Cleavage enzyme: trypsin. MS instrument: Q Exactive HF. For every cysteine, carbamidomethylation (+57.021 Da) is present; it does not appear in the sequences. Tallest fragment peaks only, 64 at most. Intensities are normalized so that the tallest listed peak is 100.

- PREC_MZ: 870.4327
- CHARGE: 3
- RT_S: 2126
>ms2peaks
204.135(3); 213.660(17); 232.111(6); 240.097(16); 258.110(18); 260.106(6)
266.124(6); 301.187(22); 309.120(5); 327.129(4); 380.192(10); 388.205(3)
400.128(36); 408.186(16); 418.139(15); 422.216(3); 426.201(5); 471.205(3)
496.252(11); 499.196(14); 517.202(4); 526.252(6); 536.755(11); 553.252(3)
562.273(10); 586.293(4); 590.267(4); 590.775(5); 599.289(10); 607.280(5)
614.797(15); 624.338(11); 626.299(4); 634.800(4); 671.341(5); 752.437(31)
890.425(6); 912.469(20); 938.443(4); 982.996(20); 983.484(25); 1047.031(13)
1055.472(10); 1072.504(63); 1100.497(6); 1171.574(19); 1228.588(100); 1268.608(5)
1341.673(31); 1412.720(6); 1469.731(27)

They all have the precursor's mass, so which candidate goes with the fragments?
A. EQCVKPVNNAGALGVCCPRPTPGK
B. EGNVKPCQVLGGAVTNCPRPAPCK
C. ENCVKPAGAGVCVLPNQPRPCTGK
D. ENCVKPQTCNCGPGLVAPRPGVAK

Option A. Matched b and y ions stand at 22 for A, 0 for B, 2 for C and 0 for D.

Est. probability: 99%
Ions assigned: [(204.14, "y2"), (301.19, "y3"), (752.44, "y7"), (912.47, "y8"), (1072.50, "y9"), (536.76, "y9++"), (1171.57, "y10"), (586.29, "y10++"), (1228.59, "y11"), (614.80, "y11++"), (1341.67, "y12"), (671.34, "y12++"), (1412.72, "y13"), (1469.73, "y14"), (983.00, "y19++"), (1047.03, "y20++"), (258.11, "b2"), (418.14, "b3"), (517.20, "b4"), (599.29, "b11++"), (1268.61, "b12"), (634.80, "b12++"), (1055.47, "y9-NH3"), (240.10, "b2-H2O"), (400.13, "b3-H2O"), (499.20, "b4-H2O"), (938.44, "b8-NH3"), (526.25, "b9-H2O++"), (562.27, "b10-NH3++"), (590.78, "b11-NH3++"), (626.30, "b12-NH3++"), (232.11, "int CV-CO"), (260.11, "int CV"), (496.25, "int PVNNA")]